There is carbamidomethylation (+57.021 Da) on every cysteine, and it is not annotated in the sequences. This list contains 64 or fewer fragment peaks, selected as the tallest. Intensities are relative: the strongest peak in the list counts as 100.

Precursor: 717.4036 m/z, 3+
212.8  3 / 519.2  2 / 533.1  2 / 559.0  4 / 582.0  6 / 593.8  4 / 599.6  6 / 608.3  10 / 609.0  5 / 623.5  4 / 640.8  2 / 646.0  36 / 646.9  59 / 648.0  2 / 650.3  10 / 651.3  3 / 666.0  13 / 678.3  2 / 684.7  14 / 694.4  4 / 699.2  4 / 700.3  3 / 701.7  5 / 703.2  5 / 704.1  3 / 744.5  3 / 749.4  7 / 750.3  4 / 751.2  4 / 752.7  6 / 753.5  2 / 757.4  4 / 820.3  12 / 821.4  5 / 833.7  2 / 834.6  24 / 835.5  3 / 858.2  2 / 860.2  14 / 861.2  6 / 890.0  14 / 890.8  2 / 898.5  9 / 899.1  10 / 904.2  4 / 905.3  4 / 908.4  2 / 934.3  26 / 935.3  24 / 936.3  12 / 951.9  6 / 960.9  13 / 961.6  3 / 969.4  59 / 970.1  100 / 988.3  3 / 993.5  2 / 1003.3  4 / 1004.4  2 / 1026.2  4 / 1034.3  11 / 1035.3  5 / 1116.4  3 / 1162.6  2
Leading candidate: VIAAQYVDKKVDAVMTVATK (0.99)
Theoretical neutral mass: 2149.1817 Da
Precursor mass error: +3.4 ppm
Bonds covered: 15 of 19
Protein's organism: Trichococcus patagoniensis
Stretches of unproven order: V1-I2, T16-A18, T19-K20
Fragment ions:
212.8  3 <unknown> / 519.2  2 <y5> / 533.1  2 <unknown> / 559.0  4 <unknown> / 582.0  6 <unknown> / 593.8  4 <unknown> / 599.6  6 <unknown> / 608.3  10 <b11++> / 609.0  5 <unknown> / 623.5  4 <unknown> / 640.8  2 <unknown> / 646.0  36 <y12++ or b6> / 646.9  59 <y18+++> / 648.0  2 <unknown> / 650.3  10 <y6> / 651.3  3 <y6 isotope> / 666.0  13 <b12++> / 678.3  2 <unknown> / 684.7  14 <unknown> / 694.4  4 <unknown> / 699.2  4 <unknown> / 700.3  3 <unknown> / 701.7  5 <unknown> / 703.2  5 <y13++> / 704.1  3 <unknown> / 744.5  3 <unknown> / 749.4  7 <y7> / 750.3  4 <y7 isotope> / 751.2  4 <unknown> / 752.7  6 <y14++> / 753.5  2 <unknown> / 757.4  4 <unknown> / 820.3  12 <y8> / 821.4  5 <y8 isotope> / 833.7  2 <unknown> / 834.6  24 <y15++> / 835.5  3 <unknown> / 858.2  2 <unknown> / 860.2  14 <b8> / 861.2  6 <b8 isotope> / 890.0  14 <unknown> / 890.8  2 <unknown> / 898.5  9 <y16++> / 899.1  10 <unknown> / 904.2  4 <unknown> / 905.3  4 <unknown> / 908.4  2 <unknown> / 934.3  26 <y17++> / 935.3  24 <unknown> / 936.3  12 <unknown> / 951.9  6 <b18++> / 960.9  13 <y18-NH3++ or y18-H2O++> / 961.6  3 <unknown> / 969.4  59 <y18++> / 970.1  100 <unknown> / 988.3  3 <b9> / 993.5  2 <unknown> / 1003.3  4 <unknown> / 1004.4  2 <unknown> / 1026.2  4 <unknown> / 1034.3  11 <y10> / 1035.3  5 <y10 isotope> / 1116.4  3 <b10> / 1162.6  2 <y11>

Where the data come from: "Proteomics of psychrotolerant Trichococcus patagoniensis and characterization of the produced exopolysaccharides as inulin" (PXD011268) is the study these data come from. The sample was prepared from Trichococcus patagoniensis. Sample details: strain: DSM 18806T; material: cells; treatment: growth at 30 °C; extract: French press lysate, in-gel tryptic digest; fraction: gel slice c. The proteins had been digested by trypsin. Instrument: LTQ Orbitrap, CID. Expect fragment mass errors of up to 0.5 m/z.